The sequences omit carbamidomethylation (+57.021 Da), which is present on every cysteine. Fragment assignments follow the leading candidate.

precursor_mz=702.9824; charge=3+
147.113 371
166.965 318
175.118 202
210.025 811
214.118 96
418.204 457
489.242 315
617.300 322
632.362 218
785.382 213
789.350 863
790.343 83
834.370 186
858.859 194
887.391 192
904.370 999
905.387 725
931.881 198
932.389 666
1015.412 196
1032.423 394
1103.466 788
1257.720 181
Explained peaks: 175.118 y1 +R; 418.204 y4 +GAD; 489.242 y5 +A; 617.300 y6 +Q; 789.350 y8 +GD; 904.370 y9 +D; 1032.423 y10 +Q; 1103.466 y11 +A; 834.370 b8; 905.387 b9 +A; 1015.412 y10-NH3; 887.391 b9-H2O
Hits:
1. QSDLDAFGAVAQDGDQAGADR (0.99)
Formula: C85H131N27O36 | Monoisotopic mass: 2105.9250 Da | Error: +0.2 ppm | Explained intensity: 63% | Bonds covered: 10 of 20 | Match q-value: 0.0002 | Species: Pseudomonas putida | Order taken from the database: Q1-G8, G14-D15, G18-D20

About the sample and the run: Organism: Pseudomonas putida KT2440. Sample details: strain: PaW85 (KT2440 isogenic); material: whole cells; genotype: truA deletion; medium: M9 glucose + casamino acids; time: mid-log phase. The digestion used trypsin. Which instrument? LTQ Orbitrap XL.